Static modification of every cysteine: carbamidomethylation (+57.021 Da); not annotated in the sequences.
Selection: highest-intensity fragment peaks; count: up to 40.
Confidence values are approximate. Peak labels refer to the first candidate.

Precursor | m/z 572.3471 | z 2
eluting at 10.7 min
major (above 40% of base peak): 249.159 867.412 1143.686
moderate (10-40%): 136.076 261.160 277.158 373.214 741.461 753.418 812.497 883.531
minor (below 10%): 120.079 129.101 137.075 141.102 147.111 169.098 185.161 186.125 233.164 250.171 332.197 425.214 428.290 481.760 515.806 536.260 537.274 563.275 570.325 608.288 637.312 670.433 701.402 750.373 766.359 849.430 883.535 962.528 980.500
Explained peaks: 147.11: y1; 428.29: y4; 741.46: y7; 812.50: y8; 883.54: y9; 515.81: y10++; 261.16: b2; 332.20: b3; 129.10: y1-H2O; 233.16: a2; 1143.69: precursor; 120.08: F immonium
ID: LFAAANKPAIK
Estimated probability: 99%
Mods: none | Backbone bonds with an ion: 6 of 10 | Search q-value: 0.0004 | Neutral mass: 1142.680 Da | Residues whose order the peaks leave open: A5-K7, P8-I10

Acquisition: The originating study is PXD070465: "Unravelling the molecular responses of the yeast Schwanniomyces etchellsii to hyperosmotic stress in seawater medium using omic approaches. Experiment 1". Sample details: organism: Schwanniomyces etchellsii; strain: CECT 11406; material: yeast cells. Proteins were proteolysed with trypsin. The spectra were recorded on TripleTOF 6600+.